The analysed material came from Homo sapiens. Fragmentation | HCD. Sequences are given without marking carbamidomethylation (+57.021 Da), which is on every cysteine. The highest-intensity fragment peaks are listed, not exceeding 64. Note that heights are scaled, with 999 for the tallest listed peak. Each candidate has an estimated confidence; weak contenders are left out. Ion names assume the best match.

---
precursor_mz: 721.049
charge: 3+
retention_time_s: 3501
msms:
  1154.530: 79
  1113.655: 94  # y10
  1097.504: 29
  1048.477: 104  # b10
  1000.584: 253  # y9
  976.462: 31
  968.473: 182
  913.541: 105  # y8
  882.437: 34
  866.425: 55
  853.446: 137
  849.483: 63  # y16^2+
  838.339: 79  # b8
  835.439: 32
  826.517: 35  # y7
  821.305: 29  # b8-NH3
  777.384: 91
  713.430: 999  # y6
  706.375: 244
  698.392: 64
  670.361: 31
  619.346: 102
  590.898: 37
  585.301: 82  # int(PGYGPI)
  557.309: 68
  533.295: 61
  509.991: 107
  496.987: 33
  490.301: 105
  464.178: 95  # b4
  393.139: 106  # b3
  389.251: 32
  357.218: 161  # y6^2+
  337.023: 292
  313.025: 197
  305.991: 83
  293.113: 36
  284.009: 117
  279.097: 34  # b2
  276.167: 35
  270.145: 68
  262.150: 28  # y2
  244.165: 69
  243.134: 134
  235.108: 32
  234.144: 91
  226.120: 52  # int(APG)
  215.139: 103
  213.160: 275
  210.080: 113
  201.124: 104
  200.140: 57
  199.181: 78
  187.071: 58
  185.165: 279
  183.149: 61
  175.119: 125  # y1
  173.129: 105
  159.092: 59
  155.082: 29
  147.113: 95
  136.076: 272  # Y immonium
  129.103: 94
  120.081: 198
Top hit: YDNAPGYGPIISSLPQLLSR
ID confidence: very strong
Formula: C98H153N25O30
Calculated mass: 2160.1215 Da
Share of listed intensity explained: 38%
Protein match: Cleavage and polyadenylation specificity factor subunit 5 (NUDT21, O43809)
Position in protein: 202-221
Taxon: Homo sapiens
Measured neutral mass: 2160.125 Da
Order not fixed by the main ion series: Y1-D2, P5-G8, P9-I10, P15-L18